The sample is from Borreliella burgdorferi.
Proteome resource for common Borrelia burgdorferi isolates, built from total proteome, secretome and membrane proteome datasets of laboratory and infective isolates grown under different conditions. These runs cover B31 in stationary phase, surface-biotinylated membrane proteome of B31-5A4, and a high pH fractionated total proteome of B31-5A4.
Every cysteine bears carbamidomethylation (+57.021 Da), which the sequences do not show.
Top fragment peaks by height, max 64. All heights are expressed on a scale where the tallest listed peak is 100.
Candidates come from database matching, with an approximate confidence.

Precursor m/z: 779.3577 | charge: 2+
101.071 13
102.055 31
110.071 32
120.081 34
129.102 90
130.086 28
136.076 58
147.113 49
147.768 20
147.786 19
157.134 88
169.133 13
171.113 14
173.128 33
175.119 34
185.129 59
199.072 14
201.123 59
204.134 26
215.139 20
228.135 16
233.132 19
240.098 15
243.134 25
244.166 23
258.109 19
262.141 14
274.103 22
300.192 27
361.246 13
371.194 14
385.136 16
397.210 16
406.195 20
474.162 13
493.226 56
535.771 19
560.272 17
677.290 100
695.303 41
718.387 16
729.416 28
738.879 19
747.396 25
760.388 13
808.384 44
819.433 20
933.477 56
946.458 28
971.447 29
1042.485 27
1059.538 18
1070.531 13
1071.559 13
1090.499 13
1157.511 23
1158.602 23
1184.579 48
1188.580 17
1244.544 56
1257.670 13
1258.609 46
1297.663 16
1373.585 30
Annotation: {"147.113": "y1 +K", "204.134": "y2 +G", "406.195": "y4 +SD", "493.226": "y5 +S", "695.303": "y6 +W(ox)", "808.384": "y7 +I", "971.447": "y8 +Y", "1042.485": "y9 +A", "1157.511": "y10 +D", "1244.544": "y11 +S", "1373.585": "y12 +E", "185.129": "b2 +AL", "129.102": "y1-H2O", "130.086": "y1-NH3", "677.290": "y6-H2O", "157.134": "a2", "274.103": "SDA internal", "102.055": "immonium E", "136.076": "immonium Y"}
Peptide candidates:
- ALESDAYIW(ox)SSDGK (prob. 99%)
PTMs: oxidation on W9
Calculated mass: 1556.6995 Da
Bond coverage: 11 of 13
Neutral mass: 1556.701 Da